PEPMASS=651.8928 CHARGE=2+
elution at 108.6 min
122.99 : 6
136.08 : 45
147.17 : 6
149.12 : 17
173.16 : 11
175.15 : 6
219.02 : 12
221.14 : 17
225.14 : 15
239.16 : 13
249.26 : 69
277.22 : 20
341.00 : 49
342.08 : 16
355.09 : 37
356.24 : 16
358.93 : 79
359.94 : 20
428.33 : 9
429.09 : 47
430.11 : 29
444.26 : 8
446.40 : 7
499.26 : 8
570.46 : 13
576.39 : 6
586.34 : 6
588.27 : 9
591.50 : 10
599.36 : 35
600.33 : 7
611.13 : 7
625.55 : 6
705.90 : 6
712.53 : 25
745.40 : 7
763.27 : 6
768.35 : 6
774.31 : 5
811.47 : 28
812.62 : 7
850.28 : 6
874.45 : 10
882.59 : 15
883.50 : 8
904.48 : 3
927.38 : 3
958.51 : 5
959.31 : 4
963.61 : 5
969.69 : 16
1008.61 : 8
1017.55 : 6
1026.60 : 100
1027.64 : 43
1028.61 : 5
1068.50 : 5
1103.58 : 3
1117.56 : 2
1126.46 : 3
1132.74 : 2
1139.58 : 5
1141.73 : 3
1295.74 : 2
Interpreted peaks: y1 +R at 175.15, y5 at 599.36, y6 +L at 712.53, y7 +V at 811.47, y8 +A at 882.59, y9 +S at 969.69, y10 +G at 1026.60, y11 +I at 1139.58, y11++ at 570.46, b2 +YI at 277.22, b6 at 591.50, y10-H2O at 1008.61, a2 at 249.26, y5 M+1 at 600.33, y7 M+1 at 812.62, y8 M+1 at 883.50
Top hit: YIGSAVLPLLTR, probability 99%
Mods: none | Monoisotopic mass: 1301.7707 Da | Error: +0.2 ppm | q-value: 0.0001 | From protein: Ryanodine receptor 3 isoform X1 (ryr3, A0A8M3ALN1) | Position in protein: 2426-2437 | Observed mass: 1301.771 Da | Order not shown by the fragments: P8-T11

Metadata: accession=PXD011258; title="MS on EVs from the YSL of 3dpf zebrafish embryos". The sample was prepared from Danio rerio. Sample conditions: material: extracellular vesicles. The protease used was trypsin. The fragmentation method was HCD, and the measurements were made on LTQ Orbitrap. Fragment m/z values are accurate only to about 0.5.